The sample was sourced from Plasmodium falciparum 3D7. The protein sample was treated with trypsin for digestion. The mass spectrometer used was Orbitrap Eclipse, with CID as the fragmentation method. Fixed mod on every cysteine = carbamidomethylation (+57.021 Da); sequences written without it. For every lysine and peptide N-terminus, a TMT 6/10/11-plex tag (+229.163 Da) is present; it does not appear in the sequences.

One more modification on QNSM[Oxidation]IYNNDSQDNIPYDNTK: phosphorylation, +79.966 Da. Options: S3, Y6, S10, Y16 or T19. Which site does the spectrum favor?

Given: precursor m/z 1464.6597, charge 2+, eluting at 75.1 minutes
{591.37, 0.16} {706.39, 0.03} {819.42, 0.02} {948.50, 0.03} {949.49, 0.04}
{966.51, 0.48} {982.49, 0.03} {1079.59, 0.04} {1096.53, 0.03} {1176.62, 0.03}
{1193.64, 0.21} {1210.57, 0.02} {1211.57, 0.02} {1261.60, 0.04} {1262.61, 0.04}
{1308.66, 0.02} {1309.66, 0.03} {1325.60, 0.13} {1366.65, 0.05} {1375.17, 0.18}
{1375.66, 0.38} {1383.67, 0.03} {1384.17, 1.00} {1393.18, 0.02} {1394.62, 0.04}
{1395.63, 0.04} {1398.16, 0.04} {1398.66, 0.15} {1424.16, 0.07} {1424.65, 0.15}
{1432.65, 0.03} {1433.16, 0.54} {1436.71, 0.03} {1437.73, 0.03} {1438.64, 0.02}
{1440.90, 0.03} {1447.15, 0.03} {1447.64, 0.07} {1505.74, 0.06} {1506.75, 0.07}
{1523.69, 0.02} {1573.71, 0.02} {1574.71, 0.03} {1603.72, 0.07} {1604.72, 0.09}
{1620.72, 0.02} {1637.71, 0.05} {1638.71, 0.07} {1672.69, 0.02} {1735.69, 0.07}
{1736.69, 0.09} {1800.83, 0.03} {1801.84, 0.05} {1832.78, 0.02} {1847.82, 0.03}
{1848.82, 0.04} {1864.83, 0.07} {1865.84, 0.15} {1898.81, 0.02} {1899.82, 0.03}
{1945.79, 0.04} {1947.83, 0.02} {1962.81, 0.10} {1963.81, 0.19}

Checked against b6 at 982.49, b9 at 1325.60 and y11 at 1603.72: S10 fits, no fit for Y6. The evidence from y6 at 966.51, y8 at 1193.64 and b14 at 1962.81 fits S10 and not Y16. When tested against b6 at 982.49, b9 at 1325.60 and y11 at 1603.72, the placement at S10 holds and the placement at S3 does not. The modification lies on S10, hence QNSM[Oxidation]IYNNDS[Phospho]QDNIPYDNTK.

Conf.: 99%
Fragment annotation:
- y6, 966.51
- y8, 1193.64
- b14 iso1, 1963.81
- y3, 591.37
- b14-H3PO4 iso1, 1865.84
- b9, 1325.60
- b14, 1962.81
- b12 iso1, 1736.69
- y11 iso1, 1604.72
- b12-H3PO4 iso1, 1638.71
- y11-H3PO4 iso1, 1506.75
- b14-H3PO4, 1864.83
- y11, 1603.72
- b12, 1735.69
- y11-H3PO4, 1505.74
- b12-H3PO4, 1637.71
- y7, 1079.59
- b14-NH3, 1945.79
- b9-CH4SO iso1, 1262.61
- b9-CH4SO, 1261.60
- y6-H2O iso1, 949.49
- b10-H3PO4 iso1, 1395.63
- b10-H3PO4, 1394.62
- b14-CH4SO iso1, 1899.82
- y6-H2O, 948.50
- b6, 982.49
- b7, 1096.53
- y4, 706.39
- y10 iso1, 1437.73
- y9 iso1, 1309.66
- y8-NH3, 1176.62
- y10, 1436.71
- b5, 819.42
- y9, 1308.66
- b14-CH4SO, 1898.81
- b8 iso1, 1211.57
- b8, 1210.57
- y13, 1832.78